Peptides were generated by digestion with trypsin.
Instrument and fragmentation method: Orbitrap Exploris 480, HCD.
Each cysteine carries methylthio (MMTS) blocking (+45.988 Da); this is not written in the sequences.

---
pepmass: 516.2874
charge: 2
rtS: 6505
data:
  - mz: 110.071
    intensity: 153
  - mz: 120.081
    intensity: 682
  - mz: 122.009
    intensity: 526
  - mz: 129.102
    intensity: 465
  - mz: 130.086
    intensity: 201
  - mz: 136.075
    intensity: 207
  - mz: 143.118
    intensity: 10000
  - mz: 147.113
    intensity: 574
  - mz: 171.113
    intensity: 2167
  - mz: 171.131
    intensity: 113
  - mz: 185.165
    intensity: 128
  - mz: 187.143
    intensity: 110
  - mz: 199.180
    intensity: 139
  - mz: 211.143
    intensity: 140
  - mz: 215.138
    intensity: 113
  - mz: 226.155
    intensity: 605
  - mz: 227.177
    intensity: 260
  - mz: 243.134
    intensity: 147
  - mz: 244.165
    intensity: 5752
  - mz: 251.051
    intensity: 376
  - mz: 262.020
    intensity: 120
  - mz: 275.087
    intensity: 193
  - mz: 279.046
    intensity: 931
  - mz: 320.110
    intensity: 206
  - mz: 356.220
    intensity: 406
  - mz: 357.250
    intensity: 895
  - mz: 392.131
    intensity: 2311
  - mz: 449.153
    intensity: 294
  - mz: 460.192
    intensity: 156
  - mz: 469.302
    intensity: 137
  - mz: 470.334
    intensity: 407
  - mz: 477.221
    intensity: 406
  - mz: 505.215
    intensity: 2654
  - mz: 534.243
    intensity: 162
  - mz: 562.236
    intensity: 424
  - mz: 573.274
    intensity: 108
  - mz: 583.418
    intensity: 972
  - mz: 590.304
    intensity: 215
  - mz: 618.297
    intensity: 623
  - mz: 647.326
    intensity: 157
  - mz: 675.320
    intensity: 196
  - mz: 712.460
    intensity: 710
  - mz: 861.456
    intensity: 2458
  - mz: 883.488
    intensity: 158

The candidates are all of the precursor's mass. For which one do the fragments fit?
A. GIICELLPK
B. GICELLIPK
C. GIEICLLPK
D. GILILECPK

Answer: B, GICELLIPK.

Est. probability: 0.99
Assignments:
a2 143.12
y2 244.17
int ICEL 505.22
y7 861.46
int ICE 392.13
b2 171.11
y5 583.42
int CE 279.05
y3 357.25
y6 712.46
y2-H2O 226.16
y1 147.11
y1-H2O 129.10
b5 562.24
y4 470.33
int ELL 356.22
int CE-CO 251.05
b4 449.15
int LL 227.18
b3 320.11
y1-NH3 130.09
b6 675.32
a5 534.24
a6 647.33
int EL 243.13
int IP 211.14
int LL-CO 199.18
int ELLI 469.30
int EL-CO 215.14